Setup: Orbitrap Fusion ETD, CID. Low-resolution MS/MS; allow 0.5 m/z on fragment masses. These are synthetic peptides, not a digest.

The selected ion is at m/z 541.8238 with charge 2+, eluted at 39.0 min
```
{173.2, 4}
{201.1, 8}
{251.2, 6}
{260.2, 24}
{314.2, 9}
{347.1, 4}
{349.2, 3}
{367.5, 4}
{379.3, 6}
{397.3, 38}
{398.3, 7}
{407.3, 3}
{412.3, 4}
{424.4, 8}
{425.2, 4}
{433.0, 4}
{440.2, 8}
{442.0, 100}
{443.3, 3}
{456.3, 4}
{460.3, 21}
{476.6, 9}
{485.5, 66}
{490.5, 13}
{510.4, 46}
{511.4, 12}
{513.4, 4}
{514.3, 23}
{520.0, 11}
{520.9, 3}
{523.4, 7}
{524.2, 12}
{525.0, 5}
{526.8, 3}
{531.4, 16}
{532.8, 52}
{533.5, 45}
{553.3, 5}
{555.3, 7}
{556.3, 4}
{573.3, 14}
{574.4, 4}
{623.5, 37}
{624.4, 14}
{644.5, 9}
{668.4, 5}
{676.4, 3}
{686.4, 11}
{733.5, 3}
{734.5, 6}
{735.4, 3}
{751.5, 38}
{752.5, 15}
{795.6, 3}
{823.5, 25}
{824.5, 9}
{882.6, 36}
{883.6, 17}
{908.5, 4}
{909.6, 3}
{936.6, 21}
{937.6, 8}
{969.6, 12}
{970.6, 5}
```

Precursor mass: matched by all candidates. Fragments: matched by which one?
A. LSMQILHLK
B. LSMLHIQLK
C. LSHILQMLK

A, which is LSMQILHLK. Matched fragment ions of the b and y series: 16 for A, 11 for B and 10 for C.

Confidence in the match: 0.99
Peak identities:
173.2	a2
201.1	b2
260.2	y2
314.2	b3-H2O
379.3	y3-H2O
397.3	y3
398.3	y3 isotope
442.0	y7++
443.3	b4-NH3
460.3	b4
476.6	y8-H2O++
485.5	y8++
510.4	y4
511.4	y4 isotope
532.8	precursor-H2O++
555.3	b5-H2O
573.3	b5
574.4	b5 isotope
623.5	y5
624.4	y5 isotope
668.4	b6-H2O
686.4	b6
733.5	y6-H2O
734.5	y6-NH3
735.4	y6-NH3 isotope
751.5	y6
752.5	y6 isotope
823.5	b7
824.5	b7 isotope
882.6	y7
883.6	y7 isotope
936.6	b8
937.6	b8 isotope
969.6	y8
970.6	y8 isotope